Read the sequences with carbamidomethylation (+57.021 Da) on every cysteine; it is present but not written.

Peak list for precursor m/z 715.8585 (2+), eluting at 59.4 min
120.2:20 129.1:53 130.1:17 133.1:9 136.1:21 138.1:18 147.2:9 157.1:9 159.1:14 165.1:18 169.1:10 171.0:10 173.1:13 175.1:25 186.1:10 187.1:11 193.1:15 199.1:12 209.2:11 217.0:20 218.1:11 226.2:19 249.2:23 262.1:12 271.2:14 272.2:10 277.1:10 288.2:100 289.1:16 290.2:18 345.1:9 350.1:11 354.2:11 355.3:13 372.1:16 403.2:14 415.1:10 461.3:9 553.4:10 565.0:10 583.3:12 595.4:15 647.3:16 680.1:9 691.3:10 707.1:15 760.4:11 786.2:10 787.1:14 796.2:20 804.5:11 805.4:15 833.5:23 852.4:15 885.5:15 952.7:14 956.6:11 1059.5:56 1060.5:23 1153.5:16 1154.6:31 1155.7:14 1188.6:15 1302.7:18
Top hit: KNEPEWMLDIR (firm, 99%)
Chemical formula: C63H99N17O19S
Matched intensity: 37%
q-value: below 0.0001
Source protein: FeS assembly protein SufB (sufB, A0QWZ9)
Residues: 52-62
Assignments: y1 +R = 175.1 | y2 +I = 288.2 | y3 +D = 403.2 | y5 +ML = 647.3 | y6 +W = 833.5 | y8 +PE = 1059.5 | y9 +E = 1188.6 | y10 +N = 1302.7 | b3 +KNE = 372.1 | y1-18 = 157.1 | y2-17 = 271.2 | b2-17 = 226.2 | b3-18 = 354.2 | b3-17 = 355.3 | prec-18^2 = 707.1 | W immonium = 159.1 | y8 13C = 1060.5

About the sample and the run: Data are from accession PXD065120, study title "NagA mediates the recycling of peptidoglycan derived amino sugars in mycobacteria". The sample under study is from Mycolicibacterium smegmatis. Sample conditions: material: whole cells; medium: Middlebrook 7H9; time: mid-exponential phase (OD600 0.8); genotype: nagA deletion mutant. Digest: trypsin. Which instrument? Orbitrap Fusion. Fragment masses are of low resolution, good to about 0.5 m/z.